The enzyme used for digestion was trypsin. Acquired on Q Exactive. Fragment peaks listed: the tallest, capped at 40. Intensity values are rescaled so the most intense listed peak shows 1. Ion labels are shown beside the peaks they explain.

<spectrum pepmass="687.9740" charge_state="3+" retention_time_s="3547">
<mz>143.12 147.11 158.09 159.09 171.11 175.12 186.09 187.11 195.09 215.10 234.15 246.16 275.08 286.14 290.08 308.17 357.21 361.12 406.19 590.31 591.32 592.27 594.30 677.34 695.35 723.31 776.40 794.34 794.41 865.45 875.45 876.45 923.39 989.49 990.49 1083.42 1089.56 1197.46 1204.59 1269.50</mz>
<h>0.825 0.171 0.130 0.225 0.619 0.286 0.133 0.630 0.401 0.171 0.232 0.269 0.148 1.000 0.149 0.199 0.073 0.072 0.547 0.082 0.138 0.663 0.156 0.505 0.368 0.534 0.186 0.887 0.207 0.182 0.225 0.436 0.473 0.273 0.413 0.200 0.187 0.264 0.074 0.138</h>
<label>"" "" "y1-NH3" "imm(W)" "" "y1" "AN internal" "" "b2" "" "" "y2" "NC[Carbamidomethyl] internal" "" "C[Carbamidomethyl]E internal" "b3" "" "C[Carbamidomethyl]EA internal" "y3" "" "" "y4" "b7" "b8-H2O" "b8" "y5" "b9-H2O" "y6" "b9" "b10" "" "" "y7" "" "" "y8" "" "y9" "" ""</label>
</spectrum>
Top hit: GHLTAGGTVANC[Carbamidomethyl]EAMWC[Carbamidomethyl]AR (confidence 99%)
Formula: C84H132N28O27S3
Calculated mass: 2060.8979 Da
Precursor mass error: +1.1 ppm
Share of listed intensity explained: 56%
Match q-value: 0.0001
Residues the ladder does not order: G1-H2, T4-G7
Likely co-fragmented peptide: GLDVNGEVQDLSK (2+), giving y1 147.11, b2 171.11, y2 234.15, b3 286.14, y5 590.31, y8 875.45, y9 989.49